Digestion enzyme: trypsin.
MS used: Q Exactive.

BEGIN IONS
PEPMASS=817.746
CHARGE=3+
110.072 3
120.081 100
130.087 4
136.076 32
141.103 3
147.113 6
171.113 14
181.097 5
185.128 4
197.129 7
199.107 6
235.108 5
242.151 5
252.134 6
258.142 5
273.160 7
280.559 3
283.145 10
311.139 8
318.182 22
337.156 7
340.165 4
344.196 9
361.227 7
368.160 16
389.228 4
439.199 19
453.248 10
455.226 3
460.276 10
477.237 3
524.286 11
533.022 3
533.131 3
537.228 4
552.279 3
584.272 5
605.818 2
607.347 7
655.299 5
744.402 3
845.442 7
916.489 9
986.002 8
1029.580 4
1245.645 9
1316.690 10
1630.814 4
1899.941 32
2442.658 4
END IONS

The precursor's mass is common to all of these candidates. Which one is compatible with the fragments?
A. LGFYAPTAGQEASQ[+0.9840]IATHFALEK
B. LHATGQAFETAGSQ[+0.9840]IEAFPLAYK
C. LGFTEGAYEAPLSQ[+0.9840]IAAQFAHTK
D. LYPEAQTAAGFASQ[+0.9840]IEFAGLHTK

A, LGFYAPTAGQEASQ[+0.9840]IATHFALEK.

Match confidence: probable
Ions assigned: [(110.072, "Imm-H"), (120.081, "Imm-F"), (130.087, "y1-NH3"), (136.076, "Imm-Y"), (147.113, "y1"), (171.113, "b2"), (181.097, "internal PT-H2O"), (185.128, "internal IA"), (199.107, "internal PT"), (235.108, "internal YA"), (258.142, "y2-H2O"), (283.145, "internal FY-CO"), (311.139, "internal FY"), (318.182, "b3"), (368.160, "internal GFY"), (439.199, "internal GFYA"), (455.226, "internal PTAGQ"), (460.276, "y4"), (524.286, "a5"), (552.279, "b5"), (584.272, "internal PTAGQE"), (607.347, "y5"), (744.402, "y6"), (845.442, "y7"), (916.489, "y8"), (986.002, "y19^2"), (1029.580, "y9"), (1245.645, "y11"), (1316.690, "y12"), (1630.814, "y15"), (1899.941, "y18")]